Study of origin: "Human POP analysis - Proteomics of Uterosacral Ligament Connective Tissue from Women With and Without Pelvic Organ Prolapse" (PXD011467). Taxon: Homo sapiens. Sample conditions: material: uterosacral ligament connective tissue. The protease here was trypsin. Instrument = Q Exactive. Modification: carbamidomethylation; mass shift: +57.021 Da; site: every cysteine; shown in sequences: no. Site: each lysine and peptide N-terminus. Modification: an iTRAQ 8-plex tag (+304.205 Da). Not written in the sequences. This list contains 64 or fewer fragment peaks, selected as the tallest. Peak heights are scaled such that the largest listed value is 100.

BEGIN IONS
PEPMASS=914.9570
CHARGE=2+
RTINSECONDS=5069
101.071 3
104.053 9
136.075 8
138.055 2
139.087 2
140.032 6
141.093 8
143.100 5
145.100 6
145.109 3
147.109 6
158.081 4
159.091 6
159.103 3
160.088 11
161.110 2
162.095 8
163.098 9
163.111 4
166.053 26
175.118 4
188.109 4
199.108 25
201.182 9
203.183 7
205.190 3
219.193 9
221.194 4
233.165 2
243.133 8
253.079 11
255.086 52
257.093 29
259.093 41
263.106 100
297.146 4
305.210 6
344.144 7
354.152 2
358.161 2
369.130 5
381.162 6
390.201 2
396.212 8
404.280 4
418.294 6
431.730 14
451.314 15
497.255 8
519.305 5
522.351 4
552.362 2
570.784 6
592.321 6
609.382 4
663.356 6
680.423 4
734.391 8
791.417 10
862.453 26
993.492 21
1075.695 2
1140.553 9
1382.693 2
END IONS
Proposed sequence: GTEAAGAMFLEAIPM[+15.9949] - 70%; else GTEAAGAMFLEAIP[+15.9949]M - 30%
The doubt is over which residue is modified.
Protein match: Alpha-1-antitrypsin (SERPINA1, P01009) | Species: Homo sapiens | Measured neutral mass: 1827.899 Da
Assignments for the first candidate: 166.053 [y1]; 263.106 [y2]; 592.321 [b3]; 663.356 [b4]; 734.391 [b5]; 791.417 [b6]; 862.453 [b7]; 993.492 [b8]; 1140.553 [b9]; 1382.693 [b11]; 199.108 [y2-CH4SO]; 390.201 [internal FLE]; 104.053 [Imm-M]; 305.210 [tag ion]